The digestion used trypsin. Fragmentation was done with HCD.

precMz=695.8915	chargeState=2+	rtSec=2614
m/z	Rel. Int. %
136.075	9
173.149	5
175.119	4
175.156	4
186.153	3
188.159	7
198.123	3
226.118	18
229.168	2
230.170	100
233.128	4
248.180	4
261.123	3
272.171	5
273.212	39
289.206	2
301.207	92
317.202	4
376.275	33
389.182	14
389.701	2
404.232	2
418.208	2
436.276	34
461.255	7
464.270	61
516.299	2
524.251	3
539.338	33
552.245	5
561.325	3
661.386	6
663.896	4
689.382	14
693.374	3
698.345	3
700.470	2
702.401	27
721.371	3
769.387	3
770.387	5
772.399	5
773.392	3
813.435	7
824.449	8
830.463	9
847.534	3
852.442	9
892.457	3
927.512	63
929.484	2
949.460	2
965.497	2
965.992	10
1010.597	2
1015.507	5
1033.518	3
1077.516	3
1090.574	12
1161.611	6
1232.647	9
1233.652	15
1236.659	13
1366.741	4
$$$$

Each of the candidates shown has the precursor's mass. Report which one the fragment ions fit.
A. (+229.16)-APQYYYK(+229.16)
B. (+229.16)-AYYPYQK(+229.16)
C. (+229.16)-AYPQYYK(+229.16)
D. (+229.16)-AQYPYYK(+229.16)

Select C ((+229.16)-AYPQYYK(+229.16)). Matching b and y ions: 8 for A, 6 for B, 12 for C and 8 for D.

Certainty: near certain
Assigned peaks:
376.275  y1 +K(+229.16)
539.338  y2 +Y
702.401  y3 +Y
830.463  y4 +Q
927.512  y5 +P
1090.574  y6 +Y
301.207  b1 +(+229.16)-A
464.270  b2 +Y
561.325  b3 +P
689.382  b4 +Q
852.442  b5 +Y
1015.507  b6 +Y
813.435  y4-NH3
273.212  a1
436.276  a2
661.386  a4
824.449  a5
198.123  internal PQ-CO
226.118  internal PQ
233.128  internal YP-CO
261.123  internal YP
389.182  internal YPQ
552.245  internal YPQY
136.075  Y immonium
230.170  tag ion